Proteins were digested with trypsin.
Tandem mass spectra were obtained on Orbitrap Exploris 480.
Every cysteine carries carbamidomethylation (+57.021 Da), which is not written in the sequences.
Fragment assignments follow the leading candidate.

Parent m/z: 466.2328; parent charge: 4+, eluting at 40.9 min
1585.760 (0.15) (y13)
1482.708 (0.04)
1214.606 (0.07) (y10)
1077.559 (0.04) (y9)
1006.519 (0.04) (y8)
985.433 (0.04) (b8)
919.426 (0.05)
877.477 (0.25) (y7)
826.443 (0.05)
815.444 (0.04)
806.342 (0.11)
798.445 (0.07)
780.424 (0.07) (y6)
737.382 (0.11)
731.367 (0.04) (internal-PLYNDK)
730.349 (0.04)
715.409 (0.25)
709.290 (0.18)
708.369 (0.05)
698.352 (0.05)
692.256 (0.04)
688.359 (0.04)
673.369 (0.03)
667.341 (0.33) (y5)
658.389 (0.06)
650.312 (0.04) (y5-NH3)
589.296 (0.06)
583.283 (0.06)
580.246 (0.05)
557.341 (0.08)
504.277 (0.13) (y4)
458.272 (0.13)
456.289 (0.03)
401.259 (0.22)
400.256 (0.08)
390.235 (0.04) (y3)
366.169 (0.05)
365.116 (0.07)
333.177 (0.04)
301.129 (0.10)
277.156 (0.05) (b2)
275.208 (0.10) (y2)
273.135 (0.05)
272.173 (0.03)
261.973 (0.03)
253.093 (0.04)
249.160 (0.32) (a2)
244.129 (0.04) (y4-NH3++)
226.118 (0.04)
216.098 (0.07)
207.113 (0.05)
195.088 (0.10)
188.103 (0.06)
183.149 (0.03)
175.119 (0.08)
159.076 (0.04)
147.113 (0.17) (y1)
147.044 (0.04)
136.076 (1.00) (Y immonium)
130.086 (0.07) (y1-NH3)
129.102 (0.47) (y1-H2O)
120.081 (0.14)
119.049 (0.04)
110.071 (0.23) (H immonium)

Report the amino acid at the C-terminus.
Lysine [K].

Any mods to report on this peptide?
Negative.

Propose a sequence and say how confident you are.
YINEQHAEPLYNDKK
Reliability: confident, 99%

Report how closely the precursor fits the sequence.
Expected m/z 466.2324; deviation +0.8 ppm.

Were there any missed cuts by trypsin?
1 (after K14).